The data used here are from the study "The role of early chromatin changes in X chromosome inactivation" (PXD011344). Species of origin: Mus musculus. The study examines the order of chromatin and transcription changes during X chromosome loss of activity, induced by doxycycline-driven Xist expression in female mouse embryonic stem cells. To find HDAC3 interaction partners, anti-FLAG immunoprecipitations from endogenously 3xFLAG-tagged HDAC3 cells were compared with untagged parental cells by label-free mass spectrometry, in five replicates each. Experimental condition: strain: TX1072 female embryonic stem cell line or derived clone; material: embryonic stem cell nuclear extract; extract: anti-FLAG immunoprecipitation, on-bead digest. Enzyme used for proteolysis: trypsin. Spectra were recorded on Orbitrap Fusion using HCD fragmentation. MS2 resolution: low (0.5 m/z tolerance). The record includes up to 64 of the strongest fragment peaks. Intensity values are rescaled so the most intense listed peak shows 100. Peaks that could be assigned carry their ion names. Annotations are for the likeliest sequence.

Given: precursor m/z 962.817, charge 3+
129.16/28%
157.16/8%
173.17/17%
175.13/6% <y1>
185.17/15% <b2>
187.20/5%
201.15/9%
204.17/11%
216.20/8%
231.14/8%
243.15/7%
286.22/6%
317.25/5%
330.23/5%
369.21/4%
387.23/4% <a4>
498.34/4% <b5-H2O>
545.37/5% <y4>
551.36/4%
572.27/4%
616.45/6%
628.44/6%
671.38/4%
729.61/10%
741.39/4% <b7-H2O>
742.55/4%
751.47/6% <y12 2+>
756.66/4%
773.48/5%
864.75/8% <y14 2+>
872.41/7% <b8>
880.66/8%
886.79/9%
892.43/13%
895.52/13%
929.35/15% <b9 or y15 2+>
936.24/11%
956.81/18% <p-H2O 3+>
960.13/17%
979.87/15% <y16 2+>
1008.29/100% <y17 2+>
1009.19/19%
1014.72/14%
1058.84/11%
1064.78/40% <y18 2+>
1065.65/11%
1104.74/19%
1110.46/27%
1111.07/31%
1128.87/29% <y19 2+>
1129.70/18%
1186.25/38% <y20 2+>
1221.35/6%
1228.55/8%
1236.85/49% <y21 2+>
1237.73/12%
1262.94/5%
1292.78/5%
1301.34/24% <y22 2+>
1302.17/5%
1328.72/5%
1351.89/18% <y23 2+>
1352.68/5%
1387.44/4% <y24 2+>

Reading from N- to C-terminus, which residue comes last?
Arginine, R.

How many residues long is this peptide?
Length: 25 residues.

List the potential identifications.
1) IATETDQIGTEIIEELGEQRDQLER [very strong]

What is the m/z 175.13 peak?
Peak m/z 175.13 -> y1: the last residue (R), charge 1+.